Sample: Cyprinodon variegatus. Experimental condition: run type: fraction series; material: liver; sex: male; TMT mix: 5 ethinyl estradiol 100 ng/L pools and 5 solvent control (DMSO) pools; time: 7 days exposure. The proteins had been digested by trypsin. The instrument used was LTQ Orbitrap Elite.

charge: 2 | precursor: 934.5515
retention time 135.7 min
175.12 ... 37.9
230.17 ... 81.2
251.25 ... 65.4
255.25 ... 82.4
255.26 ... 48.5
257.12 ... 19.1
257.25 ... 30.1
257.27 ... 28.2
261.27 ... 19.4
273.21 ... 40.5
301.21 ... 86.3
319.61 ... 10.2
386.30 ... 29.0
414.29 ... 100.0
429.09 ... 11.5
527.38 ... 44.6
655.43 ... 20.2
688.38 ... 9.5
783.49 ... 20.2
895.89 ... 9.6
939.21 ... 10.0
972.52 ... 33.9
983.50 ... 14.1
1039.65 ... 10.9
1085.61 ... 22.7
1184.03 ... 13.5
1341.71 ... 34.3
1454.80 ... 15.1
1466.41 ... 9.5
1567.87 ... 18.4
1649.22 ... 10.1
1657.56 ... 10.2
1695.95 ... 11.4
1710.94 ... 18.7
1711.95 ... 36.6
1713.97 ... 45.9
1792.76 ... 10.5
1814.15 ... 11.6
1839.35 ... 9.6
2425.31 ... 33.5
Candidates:
1. (+229.16)-ALIQQLGNLGSQQIR [0.99]
Chemical formula: C78[13C]4H143N24[15N]O24; Calculated mass: 1867.0842 Da; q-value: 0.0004; Measured neutral mass: 1867.088 Da; Order taken from the database: G7-L9, G10-I14
Assignments: 175.12 [y1]; 688.38 [y6]; 972.52 [y9]; 1085.61 [y10]; 1341.71 [y12]; 1454.80 [y13]; 1567.87 [y14]; 301.21 [b1]; 414.29 [b2]; 527.38 [b3]; 655.43 [b4]; 783.49 [b5]; 273.21 [a1]; 386.30 [a2]; 257.12 [internal QQ]; 230.17 [tag ion]